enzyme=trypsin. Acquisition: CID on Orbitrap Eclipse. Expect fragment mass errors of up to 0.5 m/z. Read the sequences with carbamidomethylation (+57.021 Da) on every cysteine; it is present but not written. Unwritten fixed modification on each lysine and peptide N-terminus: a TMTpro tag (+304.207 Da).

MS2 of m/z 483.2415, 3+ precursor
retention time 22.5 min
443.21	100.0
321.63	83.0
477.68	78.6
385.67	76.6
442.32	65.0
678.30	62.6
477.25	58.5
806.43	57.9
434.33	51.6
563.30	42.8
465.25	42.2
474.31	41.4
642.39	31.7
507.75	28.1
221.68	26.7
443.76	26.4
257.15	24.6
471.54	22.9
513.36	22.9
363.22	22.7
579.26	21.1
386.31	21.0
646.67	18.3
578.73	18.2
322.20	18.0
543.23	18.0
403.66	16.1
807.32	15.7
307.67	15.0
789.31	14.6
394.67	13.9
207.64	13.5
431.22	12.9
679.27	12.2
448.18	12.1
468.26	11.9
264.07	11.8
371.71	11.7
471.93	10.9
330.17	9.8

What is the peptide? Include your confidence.
HAEQDEATSR (confident)

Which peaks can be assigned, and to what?
b1(2+): 221.68
b2(2+): 257.15
b3(2+): 321.63
y3: 363.22
b4(2+): 385.67
y7(2+): 403.66
y4: 434.33
b1: 442.32
b5(2+): 443.21
y8(2+): 468.26
precursor-H2O(3+): 477.25
b6(2+): 507.75
b2: 513.36
b7(2+): 543.23
y5: 563.30
b3: 642.39
y6: 678.30
y6 13C: 679.27
y7: 806.43
y7 13C: 807.32

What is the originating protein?
O-methyltransferase (KY5_7513c, A0A291QLE1), residues 22 to 31.

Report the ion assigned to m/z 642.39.
Peak m/z 642.39 -> b3: the first 3 residues (HAE), charge 1+.